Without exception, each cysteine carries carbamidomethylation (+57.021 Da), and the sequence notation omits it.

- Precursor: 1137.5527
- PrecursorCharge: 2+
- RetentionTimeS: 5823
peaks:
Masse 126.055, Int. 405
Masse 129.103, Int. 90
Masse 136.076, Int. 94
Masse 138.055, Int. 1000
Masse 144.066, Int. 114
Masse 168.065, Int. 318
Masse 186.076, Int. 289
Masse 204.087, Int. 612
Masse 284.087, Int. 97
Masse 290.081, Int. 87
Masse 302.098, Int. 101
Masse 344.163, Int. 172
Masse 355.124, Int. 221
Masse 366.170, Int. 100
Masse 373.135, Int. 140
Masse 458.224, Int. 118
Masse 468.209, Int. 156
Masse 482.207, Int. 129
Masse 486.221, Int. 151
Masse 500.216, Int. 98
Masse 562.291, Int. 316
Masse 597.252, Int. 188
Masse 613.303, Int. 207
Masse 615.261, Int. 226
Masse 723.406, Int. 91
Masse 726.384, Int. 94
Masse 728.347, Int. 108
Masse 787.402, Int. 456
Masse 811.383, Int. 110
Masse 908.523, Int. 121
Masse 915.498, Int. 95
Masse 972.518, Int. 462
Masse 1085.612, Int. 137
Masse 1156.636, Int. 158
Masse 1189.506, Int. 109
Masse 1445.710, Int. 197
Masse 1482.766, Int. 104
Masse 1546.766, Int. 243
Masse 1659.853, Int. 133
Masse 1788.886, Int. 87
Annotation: y3 (366.170), y5 (562.291), y7 (787.402), y8 (915.498), y9 (972.518), y10 (1085.612), y11 (1156.636), y13 (1445.710), y14 (1546.766), y15 (1659.853), y16 (1788.886), b3 (302.098), b4 (373.135), b5 (486.221), b6 (615.261), b7 (728.347), b11 (1189.506), y7-CH4SO (723.406), y9-CH4SO (908.523), y14-CH4SO (1482.766), b3-H2O (284.087), b4-H2O (355.124), b5-H2O (468.209), b6-H2O (597.252), b8-H2O (811.383), a5 (458.224), internal CE (290.081), internal PVM[Oxidation] (344.163)
Candidate peptides:
#1 EGDALELTCEAIGKPQPVM[Oxidation]VT (secure, 99%)
Formula: C96H160N24O35S2 | Source protein: Cell adhesion molecule 1 (CADM1, A0AAA9SW30) | Location: 262-282 | Species: Bos taurus | Precursor neutral mass: 2273.091 Da | Peptide ends: one end was not made by the enzyme | Order taken from the database: E1-D3, C9-E10, P15-Q16, P17-V18, M19-T21

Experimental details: Sample from Bos taurus. Sample details: material: rod outer segment membranes. The digestion used trypsin. MS instrument: Orbitrap Exploris 480 | fragmentation: HCD.